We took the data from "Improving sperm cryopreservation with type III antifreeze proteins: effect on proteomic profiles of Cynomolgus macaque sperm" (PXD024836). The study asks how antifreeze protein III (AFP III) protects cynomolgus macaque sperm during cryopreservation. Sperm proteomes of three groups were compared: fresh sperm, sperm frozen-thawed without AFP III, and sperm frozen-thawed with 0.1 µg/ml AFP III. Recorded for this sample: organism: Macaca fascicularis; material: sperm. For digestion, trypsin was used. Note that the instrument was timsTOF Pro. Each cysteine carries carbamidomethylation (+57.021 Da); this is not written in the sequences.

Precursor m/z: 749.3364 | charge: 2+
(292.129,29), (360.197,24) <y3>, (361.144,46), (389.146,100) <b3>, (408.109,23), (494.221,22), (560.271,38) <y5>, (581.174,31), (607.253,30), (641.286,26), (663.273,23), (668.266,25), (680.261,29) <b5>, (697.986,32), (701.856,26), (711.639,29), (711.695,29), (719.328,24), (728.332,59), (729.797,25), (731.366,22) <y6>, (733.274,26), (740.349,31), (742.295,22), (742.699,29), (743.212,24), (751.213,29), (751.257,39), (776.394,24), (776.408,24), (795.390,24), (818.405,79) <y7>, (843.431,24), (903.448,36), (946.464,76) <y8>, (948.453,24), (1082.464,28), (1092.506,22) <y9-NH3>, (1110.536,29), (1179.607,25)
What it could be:
1. CDIYQSK(carb)EAGQR: fairly high, 90%
Modifications: carbamylation on K7 | Calculated mass: 1496.6678 Da | Error: -6.4 ppm | Matched intensity: 30% | Neutral mass: 1496.658 Da